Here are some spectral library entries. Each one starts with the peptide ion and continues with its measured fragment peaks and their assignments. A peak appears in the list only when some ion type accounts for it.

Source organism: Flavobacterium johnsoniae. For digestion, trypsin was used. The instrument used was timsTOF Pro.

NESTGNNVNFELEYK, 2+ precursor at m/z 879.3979
310.173 24 y2
414.165 12 b4-H2O
439.220 19 y3
489.195 8 b5
552.303 20 y4
681.341 27 y5
799.311 7 b8-NH3
816.349 7 b8
828.414 10 y6
913.369 8 b9-NH3
925.421 25 y7-NH3
942.460 28 y7
1155.577 8 y9
1427.677 10 y12
1643.760 19 y14
1757.809 100 p
How sure: 99%